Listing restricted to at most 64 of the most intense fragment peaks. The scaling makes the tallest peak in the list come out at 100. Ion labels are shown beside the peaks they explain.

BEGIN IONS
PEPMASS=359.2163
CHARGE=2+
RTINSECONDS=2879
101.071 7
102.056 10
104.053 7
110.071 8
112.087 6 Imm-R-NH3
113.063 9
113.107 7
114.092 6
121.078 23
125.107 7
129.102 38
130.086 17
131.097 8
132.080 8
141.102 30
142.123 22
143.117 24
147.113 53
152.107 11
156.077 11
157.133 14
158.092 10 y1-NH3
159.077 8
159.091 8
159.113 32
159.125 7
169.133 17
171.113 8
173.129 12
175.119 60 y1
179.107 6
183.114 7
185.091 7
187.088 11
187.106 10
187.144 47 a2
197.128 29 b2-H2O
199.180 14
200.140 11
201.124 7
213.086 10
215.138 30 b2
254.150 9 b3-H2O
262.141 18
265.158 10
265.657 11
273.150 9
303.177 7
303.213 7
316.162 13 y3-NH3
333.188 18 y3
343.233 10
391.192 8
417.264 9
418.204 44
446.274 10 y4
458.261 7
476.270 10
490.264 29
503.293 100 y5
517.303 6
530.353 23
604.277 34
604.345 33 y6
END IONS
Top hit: LTGITGR
Confidence: very strong, 98%
PTMs: none
Molecular formula: C30H56N10O10
Theoretical neutral mass: 716.4181 Da
Precursor error: -0.1 ppm
Matched intensity: 33%
Bond coverage: 5 of 6
Order taken from the database: T5-G6

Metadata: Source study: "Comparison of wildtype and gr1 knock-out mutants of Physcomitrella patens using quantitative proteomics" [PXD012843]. Biological source: Physcomitrium patens. Conditions of this sample: material: protonema; treatment: high light; time: 1 h; mixed genotypes: wild type background (plastid roGFP2 sensor line) and gr1 knockout. Digestion was done with trypsin. Run on Q Exactive, fragmented with HCD.